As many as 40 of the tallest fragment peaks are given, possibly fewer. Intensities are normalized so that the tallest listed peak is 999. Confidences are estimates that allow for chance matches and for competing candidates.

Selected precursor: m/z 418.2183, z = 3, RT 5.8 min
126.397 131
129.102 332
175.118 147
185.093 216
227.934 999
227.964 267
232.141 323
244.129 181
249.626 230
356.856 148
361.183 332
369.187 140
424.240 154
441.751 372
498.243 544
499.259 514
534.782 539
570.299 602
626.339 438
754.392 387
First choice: (ac)-AAADKQKHEGR
Confidence: 0.99
Other contenders: none
Mods: acetylation on the N-terminus | Formula: C51H85N19O18 | Calculated monoisotopic mass: 1251.6320 Da | Explained intensity: 73% | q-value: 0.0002 | Measured neutral mass: 1251.633 Da
What each peak is: {"y10²⁺": 570.30, "y4": 498.24, "y9²⁺": 534.78, "b5": 499.26, "y5": 626.34, "y6": 754.39, "y7²⁺": 441.75, "y3": 361.18, "y2": 232.14, "y4²⁺": 249.63, "b2": 185.09, "DK internal": 244.13, "y9³⁺": 356.86, "y1": 175.12, "y6-NH3²⁺": 369.19}

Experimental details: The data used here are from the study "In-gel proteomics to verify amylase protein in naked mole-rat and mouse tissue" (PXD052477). The study's record names Mus musculus and Heterocephalus glaber. Sample conditions: extract: in-gel tryptic digest. Protease for the digest: trypsin. Tandem mass spectra were obtained on Orbitrap Exploris 480 by means of HCD fragmentation.